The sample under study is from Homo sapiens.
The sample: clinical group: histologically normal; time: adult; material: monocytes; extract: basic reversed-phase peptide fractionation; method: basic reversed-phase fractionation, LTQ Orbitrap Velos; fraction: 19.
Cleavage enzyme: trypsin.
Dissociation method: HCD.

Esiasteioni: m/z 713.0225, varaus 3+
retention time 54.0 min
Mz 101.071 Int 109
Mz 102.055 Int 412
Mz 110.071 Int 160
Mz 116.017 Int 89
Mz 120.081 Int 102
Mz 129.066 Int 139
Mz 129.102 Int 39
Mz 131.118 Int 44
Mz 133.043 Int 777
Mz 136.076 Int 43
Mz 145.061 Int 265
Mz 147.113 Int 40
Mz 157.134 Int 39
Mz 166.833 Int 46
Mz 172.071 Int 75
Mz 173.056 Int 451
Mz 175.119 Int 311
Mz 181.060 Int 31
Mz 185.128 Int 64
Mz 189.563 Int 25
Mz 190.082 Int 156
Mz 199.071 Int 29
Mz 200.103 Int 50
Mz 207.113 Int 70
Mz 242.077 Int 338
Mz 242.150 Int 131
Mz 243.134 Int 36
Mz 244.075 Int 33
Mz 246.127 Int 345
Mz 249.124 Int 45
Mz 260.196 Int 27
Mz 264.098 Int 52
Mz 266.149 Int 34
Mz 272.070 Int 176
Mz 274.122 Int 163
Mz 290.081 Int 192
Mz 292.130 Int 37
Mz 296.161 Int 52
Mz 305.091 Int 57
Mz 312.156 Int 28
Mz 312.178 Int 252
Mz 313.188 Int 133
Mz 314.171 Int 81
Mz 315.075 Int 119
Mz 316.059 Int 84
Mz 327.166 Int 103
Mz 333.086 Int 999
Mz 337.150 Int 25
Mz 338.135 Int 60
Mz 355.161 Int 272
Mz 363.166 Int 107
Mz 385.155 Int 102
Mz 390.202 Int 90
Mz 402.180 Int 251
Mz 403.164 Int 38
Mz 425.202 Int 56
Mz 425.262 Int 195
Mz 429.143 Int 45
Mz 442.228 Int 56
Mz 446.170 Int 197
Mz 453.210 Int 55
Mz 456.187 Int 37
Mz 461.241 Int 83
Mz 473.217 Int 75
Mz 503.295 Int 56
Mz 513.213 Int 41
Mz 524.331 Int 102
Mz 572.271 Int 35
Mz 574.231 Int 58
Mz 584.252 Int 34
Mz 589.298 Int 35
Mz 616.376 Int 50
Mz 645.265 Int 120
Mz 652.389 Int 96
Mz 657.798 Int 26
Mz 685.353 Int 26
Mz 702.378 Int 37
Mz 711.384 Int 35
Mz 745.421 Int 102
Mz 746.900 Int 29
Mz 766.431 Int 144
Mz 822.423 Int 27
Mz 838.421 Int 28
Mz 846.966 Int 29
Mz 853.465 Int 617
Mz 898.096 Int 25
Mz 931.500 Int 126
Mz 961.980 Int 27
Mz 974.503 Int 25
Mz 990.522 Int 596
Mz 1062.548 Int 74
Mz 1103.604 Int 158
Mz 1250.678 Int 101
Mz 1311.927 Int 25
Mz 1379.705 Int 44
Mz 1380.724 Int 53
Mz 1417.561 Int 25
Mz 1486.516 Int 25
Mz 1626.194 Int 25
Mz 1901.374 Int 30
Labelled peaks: 175.119 [y1 +R]; 312.178 [y2 +H]; 425.262 [y3 +I]; 524.331 [y4 +V]; 652.389 [y5 +Q]; 766.431 [y6 +N]; 853.465 [y7 +S]; 990.522 [y8 +H]; 1103.604 [y9 +L]; 1250.678 [y10 +F]; 1379.705 [y11 +E]; 746.900 [y12^2 +L]; 173.056 [b1 +[Carbamyl]-E]; 333.086 [b2 +C[Carbamidomethyl]]; 446.170 [b3 +L]; 574.231 [b4 +Q]; 645.265 [b5 +A]; 974.503 [y16-17^2]; 315.075 [b2-18]; 145.061 [a1]; 305.091 [a2]; 157.134 [internal-AL-28]; 185.128 [internal-AL]; 200.103 [internal-QA]; 242.150 [internal-LQ]; 243.134 [internal-LE]; 246.127 [internal-C[Carbamidomethyl]L-28]; 274.122 [internal-C[Carbamidomethyl]L]; 296.161 [internal-ALE-18]; 313.188 [internal-LQA]; 314.171 [internal-ALE]; 390.202 [internal-LEF]; 402.180 [internal-C[Carbamidomethyl]LQ]; 442.228 [internal-QALE]; 461.241 [internal-ALEF]; 473.217 [internal-C[Carbamidomethyl]LQA]; 101.071 [imm(Q)]; 102.055 [imm(E)]; 110.071 [imm(H)]; 120.081 [imm(F)]; 133.043 [imm(C(cam))]
Sequence: [Carbamyl]-EC[Carbamidomethyl]LQALEFLHSNQVIHR (0.99)
Formula: C92H145N29O28S
Precursor error: -3.6 ppm
Explained intensity: 68%
Backbone bonds with an ion: 16 of 16
Source protein: Serine/threonine-protein kinase PAK 1 (PAK1, Q13153)
Organism: Homo sapiens
Stretches of unproven order: none